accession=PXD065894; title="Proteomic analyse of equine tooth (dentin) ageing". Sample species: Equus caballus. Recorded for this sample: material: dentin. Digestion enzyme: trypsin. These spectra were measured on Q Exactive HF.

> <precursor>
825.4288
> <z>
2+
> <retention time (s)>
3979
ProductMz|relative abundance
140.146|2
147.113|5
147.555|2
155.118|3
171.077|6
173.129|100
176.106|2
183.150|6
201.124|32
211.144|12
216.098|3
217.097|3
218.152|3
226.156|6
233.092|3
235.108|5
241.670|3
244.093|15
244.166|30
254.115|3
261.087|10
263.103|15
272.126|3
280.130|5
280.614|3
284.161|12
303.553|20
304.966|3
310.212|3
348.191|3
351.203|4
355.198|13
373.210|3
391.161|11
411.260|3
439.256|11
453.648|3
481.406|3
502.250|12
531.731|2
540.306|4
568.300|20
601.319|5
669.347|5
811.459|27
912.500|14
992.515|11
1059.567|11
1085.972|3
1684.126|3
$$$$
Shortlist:
* TVFDQFTPLVEEPK	99%
Formula: C77H116N16O24
Share of listed intensity explained: 75%
Bond coverage: 10 of 13
Protein: Albumin (ALB, P35747)
Protein's organism: Equus caballus
Neutral mass: 1648.843 Da
Order not shown by the fragments: T1-V2, D4-Q5, P8-L9
Ions assigned: 147.113 is y1, 244.166 is y2, 373.210 is y3, 502.250 is y4, 601.319 is y5, 811.459 is y7, 912.500 is y8, 1059.567 is y9, 201.124 is b2, 348.191 is b3, 226.156 is y2-H2O, 355.198 is y3-H2O, 173.129 is a2, 183.150 is int. PL-CO, 211.144 is int. PL, 216.098 is int. DQ-CO, 235.108 is int. FD-CO, 244.093 is int. DQ, 263.103 is int. FD, 310.212 is int. PLV, 391.161 is int. FDQ, 411.260 is int. TPLV, 439.256 is int. PLVE, 568.300 is int. PLVEE